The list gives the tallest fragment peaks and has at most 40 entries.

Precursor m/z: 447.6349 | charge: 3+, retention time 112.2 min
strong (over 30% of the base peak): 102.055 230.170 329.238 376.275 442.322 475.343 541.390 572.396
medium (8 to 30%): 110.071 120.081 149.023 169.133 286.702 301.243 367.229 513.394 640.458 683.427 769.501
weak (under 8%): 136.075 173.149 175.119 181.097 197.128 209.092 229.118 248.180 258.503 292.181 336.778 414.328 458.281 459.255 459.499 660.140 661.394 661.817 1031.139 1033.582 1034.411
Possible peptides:
#1 (tmt)-VLVVEPVK(tmt) (0.99)
Modified residues: a TMT 6/10/11-plex tag on the N-terminus and a TMT 6/10/11-plex tag on K8 | Molecular formula: C58[13C]8H115N11[15N]2O15 | Theoretical neutral mass: 1339.8845 Da | Share of listed intensity explained: 80% | Bonds covered: 7 of 7 | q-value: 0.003 | Protein: Trafficking protein particle complex subunit 14 (Trappc14, Q3UTZ3) | Protein positions: 573-580 | Organism: Mus musculus | Precursor neutral mass: 1339.883 Da | Residues the ladder does not order: none
Interpreted peaks:
b3+ 541.390
y1+ 376.275
b2+ 442.322
intact tag 230.170
y3+ 572.396
y2+ 475.343
immonium E 102.055
b1+ 329.238
b4+ 640.458
int(PV-CO) 169.133
y3++ 286.702
a1+ 301.243
a3+ 513.394
b5+ 769.501
y4-H2O+ 683.427
a2+ 414.328
int(PV) 197.128
int(VE) 229.118

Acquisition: The sample was prepared from Mus musculus. The sample: material: primary lung fibroblasts; tmt channels: control, hypoosmotic, hyperosmotic, low temperature, high temperature (duplicates) mixed in one run. Proteolysis was carried out with trypsin. Instrument: Q Exactive; fragmentation: HCD.